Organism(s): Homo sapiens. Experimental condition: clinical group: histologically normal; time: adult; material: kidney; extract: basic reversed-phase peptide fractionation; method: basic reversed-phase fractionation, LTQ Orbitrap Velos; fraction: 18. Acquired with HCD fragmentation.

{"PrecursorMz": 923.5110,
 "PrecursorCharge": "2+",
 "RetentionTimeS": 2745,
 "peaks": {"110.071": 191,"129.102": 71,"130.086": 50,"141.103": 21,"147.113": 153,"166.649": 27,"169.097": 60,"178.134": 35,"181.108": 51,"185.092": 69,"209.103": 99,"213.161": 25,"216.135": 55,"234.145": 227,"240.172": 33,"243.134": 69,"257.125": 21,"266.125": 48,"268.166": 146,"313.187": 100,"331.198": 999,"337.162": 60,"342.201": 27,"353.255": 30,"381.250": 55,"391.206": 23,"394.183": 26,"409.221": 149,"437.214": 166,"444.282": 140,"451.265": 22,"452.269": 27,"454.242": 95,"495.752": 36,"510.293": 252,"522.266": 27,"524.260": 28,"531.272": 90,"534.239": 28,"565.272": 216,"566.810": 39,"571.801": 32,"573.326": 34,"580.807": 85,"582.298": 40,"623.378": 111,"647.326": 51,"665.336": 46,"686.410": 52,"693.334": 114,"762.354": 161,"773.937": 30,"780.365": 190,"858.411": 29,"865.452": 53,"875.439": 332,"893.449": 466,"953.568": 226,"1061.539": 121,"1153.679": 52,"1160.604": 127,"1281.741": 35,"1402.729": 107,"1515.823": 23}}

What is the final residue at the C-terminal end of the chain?
Lysine, K.

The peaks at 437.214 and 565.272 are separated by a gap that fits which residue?
The residue matching the gap of 128.058 is glutamine (Q), residue mass 128.059.

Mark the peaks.
y_3+ = 331.20 | b_8+ = 893.45 | b_8-H2O+ = 875.44 | int(PAVLE) = 510.29 | y_2+ = 234.15 | y_9+ = 953.57 | b_5+ = 565.27 | imm H = 110.07 | b_7+ = 780.37 | b_4+ = 437.21 | b_7-H2O+ = 762.35 | y_1+ = 147.11 | a_4+ = 409.22 | int(PAV) = 268.17 | y_4+ = 444.28 | b_11+ = 1160.60 | b_10+ = 1061.54 | b_6+ = 693.33 | int(PAVLEI) = 623.38 | b_13+ = 1402.73 | y_3-H2O+ = 313.19 | int(AH) = 209.10 | b_10++ = 531.27 | b_11++ = 580.81 | y_1-H2O+ = 129.10 | int(LE) = 243.13 | int(PS) = 185.09 | int(PA) = 169.10 | int(AHQ) = 337.16 | y_2-H2O+ = 216.14 | int(IPAV) = 381.25 | a_8+ = 865.45 | y_6+ = 686.41 | y_11+ = 1153.68 | int(AH-CO) = 181.11 | y_1-NH3+ = 130.09 | int(HQ) = 266.13 | a_6+ = 665.34 | b_9++ = 495.75 | y_12+ = 1281.74 | y_5+ = 573.33 | b_11-H2O++ = 571.80 | y_14++ = 773.94 | b_10-H2O++ = 522.27 | int(VLE) = 342.20 | int(HQQ) = 394.18 | int(VL) = 213.16 | b_14+ = 1515.82 | int(PA-CO) = 141.10 | int(QQ) = 257.13

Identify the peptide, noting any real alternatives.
{"LDAHQQSIPAVLEIPSK": "firm, 99%"}

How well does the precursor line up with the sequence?
The m/z calculates to 923.5071, so the error is +4.2 ppm.

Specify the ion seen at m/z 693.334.
mz=693.334; ion=b_6+; description=the first 6 residues (LDAHQQ), charge 1+

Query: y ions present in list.
y1, y2, y3, y4, y5, y6, y9, y11, y12 and y14.

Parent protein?
V-type proton ATPase subunit F (ATP6V1F, Q16864), residues 78 to 94.